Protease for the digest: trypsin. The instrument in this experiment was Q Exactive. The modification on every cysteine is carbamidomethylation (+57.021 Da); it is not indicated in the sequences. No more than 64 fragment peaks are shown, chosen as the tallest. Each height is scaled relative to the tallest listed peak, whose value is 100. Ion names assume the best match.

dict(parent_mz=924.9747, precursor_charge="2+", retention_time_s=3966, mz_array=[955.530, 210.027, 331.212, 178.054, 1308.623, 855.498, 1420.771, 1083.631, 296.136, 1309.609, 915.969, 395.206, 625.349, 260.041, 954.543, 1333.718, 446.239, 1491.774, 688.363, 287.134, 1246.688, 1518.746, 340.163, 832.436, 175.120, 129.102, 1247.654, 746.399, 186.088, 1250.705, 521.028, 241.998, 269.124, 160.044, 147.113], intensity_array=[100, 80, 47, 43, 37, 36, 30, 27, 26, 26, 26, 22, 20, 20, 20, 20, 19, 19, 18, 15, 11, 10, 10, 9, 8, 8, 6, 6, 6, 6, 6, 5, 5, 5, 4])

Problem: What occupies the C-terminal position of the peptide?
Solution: R, arginine.

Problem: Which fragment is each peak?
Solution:
955.530 → y9
331.212 → y3
1420.771 → y13
1083.631 → y10
915.969 → precursor-18^2+
1333.718 → y12
446.239 → y4
1491.774 → y14
688.363 → y6
287.134 → b3
1246.688 → y11
1518.746 → b15
340.163 → b4-18
832.436 → y16^2+
175.120 → y1
746.399 → y14^2+
186.088 → b2
269.124 → b3-18

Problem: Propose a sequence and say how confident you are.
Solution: {"GQTAASSYKPAVLEN(deam)GVR": 0.99}

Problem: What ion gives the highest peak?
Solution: The annotation at m/z 955.530 is y9, which stands for the last 9 residues (PAVLENGVR), charge 1+.